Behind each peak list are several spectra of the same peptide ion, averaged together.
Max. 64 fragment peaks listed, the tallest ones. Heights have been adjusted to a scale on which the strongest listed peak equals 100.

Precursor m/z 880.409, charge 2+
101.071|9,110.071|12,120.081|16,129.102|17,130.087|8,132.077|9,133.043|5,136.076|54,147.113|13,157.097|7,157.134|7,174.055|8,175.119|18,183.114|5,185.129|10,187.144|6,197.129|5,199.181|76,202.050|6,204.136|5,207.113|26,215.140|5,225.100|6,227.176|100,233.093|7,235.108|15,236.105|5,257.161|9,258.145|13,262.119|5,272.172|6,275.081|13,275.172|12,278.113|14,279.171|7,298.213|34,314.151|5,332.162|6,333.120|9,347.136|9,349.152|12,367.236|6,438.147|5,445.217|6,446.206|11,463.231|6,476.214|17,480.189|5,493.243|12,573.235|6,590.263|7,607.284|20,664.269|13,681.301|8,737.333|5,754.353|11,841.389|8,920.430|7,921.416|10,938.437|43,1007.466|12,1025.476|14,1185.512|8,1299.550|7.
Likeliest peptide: LLAYNC[+57.0215]SPSF[+31.9898]NWQK (prob. 0.99)
PTMs: carbamidomethylation on C6 and dioxidation on F10
Calculated mass: 1758.8036 Da
Protein match: Isocitrate lyase (aceA, P0A9G6)
Protein positions: 313-326
Fragment matches:
ion	m/z
immonium Q	101.07
immonium F	120.08
y1-H2O	129.10
y1-NH3	130.09
immonium C(cam)	133.04
immonium Y	136.08
y1	147.11
internal LA-CO	157.13
internal LA	185.13
a2	199.18
internal AY-CO	207.11
b2	227.18
internal AY	235.11
y2-H2O	257.16
y2-NH3	258.15
internal NC[+57.0215]	275.08
y2	275.17
internal YN	278.11
b3	298.21
internal AYN	349.15
internal YNC[+57.0215]	438.15
internal F[+31.9898]NW	480.19
internal PSF[+31.9898]NW	664.27
y5-NH3	737.33
y5	754.35
y6	841.39
y7-H2O	920.43
y7-NH3	921.42
y7	938.44
y8-H2O	1007.47
y8	1025.48

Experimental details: Organism(s): Escherichia coli. Fragmented using HCD.